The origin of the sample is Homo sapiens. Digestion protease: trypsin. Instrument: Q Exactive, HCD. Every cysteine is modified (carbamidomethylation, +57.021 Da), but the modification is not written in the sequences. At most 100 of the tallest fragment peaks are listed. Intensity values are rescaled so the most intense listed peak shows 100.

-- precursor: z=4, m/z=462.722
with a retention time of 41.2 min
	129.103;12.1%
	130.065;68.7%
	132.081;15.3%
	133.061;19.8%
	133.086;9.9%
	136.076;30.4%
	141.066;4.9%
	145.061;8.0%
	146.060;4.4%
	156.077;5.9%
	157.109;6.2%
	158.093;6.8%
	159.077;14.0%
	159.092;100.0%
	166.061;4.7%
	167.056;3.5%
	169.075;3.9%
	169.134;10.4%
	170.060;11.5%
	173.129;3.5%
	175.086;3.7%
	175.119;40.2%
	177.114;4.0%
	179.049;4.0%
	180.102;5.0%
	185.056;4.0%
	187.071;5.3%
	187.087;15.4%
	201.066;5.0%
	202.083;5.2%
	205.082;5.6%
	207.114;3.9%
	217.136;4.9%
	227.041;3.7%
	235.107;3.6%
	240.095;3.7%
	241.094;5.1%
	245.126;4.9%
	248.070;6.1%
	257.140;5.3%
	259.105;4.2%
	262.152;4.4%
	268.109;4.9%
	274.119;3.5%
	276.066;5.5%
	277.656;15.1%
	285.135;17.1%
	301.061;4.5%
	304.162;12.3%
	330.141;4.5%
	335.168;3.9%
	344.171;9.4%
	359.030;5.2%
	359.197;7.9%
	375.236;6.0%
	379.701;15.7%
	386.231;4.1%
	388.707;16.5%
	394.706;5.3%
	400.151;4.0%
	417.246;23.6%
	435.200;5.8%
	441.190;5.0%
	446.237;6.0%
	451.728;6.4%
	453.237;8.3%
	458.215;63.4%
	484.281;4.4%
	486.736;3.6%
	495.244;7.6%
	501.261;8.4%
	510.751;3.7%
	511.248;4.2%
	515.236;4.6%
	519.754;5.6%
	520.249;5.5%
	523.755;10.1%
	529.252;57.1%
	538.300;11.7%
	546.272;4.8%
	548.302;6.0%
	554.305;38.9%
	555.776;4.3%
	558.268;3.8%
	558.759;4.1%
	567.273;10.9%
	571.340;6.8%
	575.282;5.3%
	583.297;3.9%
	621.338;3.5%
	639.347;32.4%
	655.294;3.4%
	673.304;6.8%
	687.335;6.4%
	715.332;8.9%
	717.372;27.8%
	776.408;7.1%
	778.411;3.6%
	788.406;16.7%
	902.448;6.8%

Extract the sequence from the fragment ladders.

The precursor sits at m/z 462.722 with charge 4+, so the neutral mass is 1846.859 Da.

Here is the y series, read from the C-terminus and starting from water plus a proton (19.018):
y1 175.119: +156.101 = R
y2 304.162: +129.043 = E
y3 417.246: +113.084 = L/I
y4 554.305: +137.059 = H
y5 717.372: +163.067 = Y
y6 788.406: +71.034 = A
y7 902.448: +114.042 = N
From the last y ion to the whole peptide (MH+): 945.42 = an unresolved gap

b ladder (N-terminus first), start = proton (1.007):
b? 458.215: +457.208 = an unresolved gap
b? 529.252: +71.037 = A
b? 715.332: +186.080 = W

Given the precursor mass, the b ion at 715.332 and the y ion at 902.448 break bonds that are 231.09 apart: an unresolved gap

Putting the steps together: [457.208 Da]AW[231.09 Da]NAYHLER. This is not a full sequence. Read L as L or I.

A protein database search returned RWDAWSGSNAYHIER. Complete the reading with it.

RWD accounts for the 457.208 gap (calc. 457.207).
SGS accounts for the 231.09 gap (calc. 231.086).
Its calculated mass is 1846.850 Da, and the precursor gives 1846.859.

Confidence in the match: high, 99%
Assigned peaks:
175.119	y1 +R
304.162	y2 +E
417.246	y3 +I
554.305	y4 +H
277.656	y4(2+)
717.372	y5 +Y
788.406	y6 +A
394.706	y6(2+)
902.448	y7 +N
451.728	y7(2+)
495.244	y8(2+) +S
523.755	y9(2+) +G
567.273	y10(2+) +S
458.215	b3 +RWD
529.252	b4 +A
715.332	b5 +W
157.109	y1-H2O
158.093	y1-NH3
486.736	y8-NH3(2+)
558.268	y10-H2O(2+)
558.759	y10-NH3(2+)
441.190	b3-NH3
501.261	a4
687.335	a5
145.061	int. SG
159.077	int. DA-CO
187.071	int. DA
202.083	int. SN
207.114	int. AY-CO
235.107	int. AY
241.094	int. GSN-H2O
259.105	int. GSN
274.119	int. WS
330.141	int. GSNA
136.076	immonium Y
159.092	immonium W